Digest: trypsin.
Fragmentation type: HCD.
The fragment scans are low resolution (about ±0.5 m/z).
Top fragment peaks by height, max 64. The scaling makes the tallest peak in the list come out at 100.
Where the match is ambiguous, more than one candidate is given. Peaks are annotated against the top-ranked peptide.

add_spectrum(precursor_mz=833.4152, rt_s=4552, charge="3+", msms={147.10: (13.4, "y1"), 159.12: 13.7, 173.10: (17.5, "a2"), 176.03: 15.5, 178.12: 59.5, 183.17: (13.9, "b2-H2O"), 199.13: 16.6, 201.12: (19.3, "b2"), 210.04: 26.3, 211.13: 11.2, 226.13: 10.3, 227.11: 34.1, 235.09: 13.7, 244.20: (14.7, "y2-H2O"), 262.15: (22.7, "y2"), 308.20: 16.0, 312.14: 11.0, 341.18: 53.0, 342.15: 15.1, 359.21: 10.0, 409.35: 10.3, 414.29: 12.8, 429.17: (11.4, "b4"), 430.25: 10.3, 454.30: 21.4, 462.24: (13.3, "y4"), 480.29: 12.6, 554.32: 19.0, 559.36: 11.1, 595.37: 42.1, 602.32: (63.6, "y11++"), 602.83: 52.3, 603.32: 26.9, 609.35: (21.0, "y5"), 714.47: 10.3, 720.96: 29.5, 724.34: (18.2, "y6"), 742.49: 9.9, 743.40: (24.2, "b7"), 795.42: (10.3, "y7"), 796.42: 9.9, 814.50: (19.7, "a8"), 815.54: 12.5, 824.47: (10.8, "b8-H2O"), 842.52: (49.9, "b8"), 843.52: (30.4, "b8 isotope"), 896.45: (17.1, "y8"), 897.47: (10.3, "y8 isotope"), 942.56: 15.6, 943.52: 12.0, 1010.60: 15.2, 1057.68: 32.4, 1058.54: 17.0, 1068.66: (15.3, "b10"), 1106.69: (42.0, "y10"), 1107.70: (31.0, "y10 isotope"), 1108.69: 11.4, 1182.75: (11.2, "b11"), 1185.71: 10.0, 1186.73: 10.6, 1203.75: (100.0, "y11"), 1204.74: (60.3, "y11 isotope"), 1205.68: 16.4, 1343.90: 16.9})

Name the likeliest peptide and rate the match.
AEIDKDAVPENLPPLTADFAEDK
Match confidence: almost certain, 99%

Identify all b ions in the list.
b2, b4, b7, b8, b10 and b11.

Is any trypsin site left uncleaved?
1, on the C-terminal side of K5.

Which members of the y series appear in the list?
y1, y2, y4, y5, y6, y7, y8, y10 and y11.